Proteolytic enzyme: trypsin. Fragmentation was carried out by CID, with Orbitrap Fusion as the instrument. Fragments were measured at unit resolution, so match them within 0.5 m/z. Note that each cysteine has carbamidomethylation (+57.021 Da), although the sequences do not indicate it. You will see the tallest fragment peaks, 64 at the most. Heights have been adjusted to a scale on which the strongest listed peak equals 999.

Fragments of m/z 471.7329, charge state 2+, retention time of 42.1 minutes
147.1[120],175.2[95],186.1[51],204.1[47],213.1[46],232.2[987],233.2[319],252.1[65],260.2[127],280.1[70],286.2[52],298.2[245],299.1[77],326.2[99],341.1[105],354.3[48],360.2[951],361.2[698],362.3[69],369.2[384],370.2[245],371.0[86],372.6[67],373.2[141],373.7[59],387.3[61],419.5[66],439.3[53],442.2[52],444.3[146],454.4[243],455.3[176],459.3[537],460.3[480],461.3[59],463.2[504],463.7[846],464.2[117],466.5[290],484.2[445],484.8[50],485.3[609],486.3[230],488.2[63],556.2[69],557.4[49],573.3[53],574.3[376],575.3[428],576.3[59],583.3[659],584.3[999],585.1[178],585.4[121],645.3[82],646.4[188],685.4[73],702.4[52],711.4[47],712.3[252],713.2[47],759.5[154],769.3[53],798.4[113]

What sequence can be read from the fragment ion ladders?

Given a precursor m/z of 471.7329 and a charge of 2+, the neutral mass equals 941.451 Da.

Starting from water plus a proton (19.018), the y series reads from the C-terminus:
y1 175.2: +156.2 = R
y2 232.2: +57.0 = G
y3 360.2: +128.0 = K/Q
y4 459.3: +99.1 = V
y5 574.3: +115.0 = D
y6 645.3: +71.0 = A
From the last y ion to the intact peptide (MH+): 297.2 = a gap that could be C(+57.02) + H

b series, read from the N-terminus, starting from a proton (1.007):
b? 298.2: +297.2 = a gap that could be C(+57.02) + H
b? 369.2: +71.0 = A
b? 484.2: +115.0 = D
b? 583.3: +99.1 = V
b? 711.4: +128.1 = K/Q
End of the b ladder to MH+ - H2O: 213.0 = a gap that could be G + R, or N + V

These singly charged ions give only part of the sequence: [297.2 Da]ADV(K/Q)GR.

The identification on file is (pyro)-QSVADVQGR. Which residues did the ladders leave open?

- (pyro)-QSV: calculated 297.132, observed 297.2
Total: 941.457 Da calculated, 941.451 Da from the precursor.

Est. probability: 99%
Peak assignments: 175.2 y_1, 232.2 y_2, 280.1 b_3-H2O, 298.2 b_3, 360.2 y_3, 369.2 b_4, 373.2 y_7^2, 442.2 y_4-NH3, 459.3 y_4, 463.2 precursor-H2O^2, 484.2 b_5, 556.2 y_5-H2O, 574.3 y_5, 583.3 b_6, 645.3 y_6, 711.4 b_7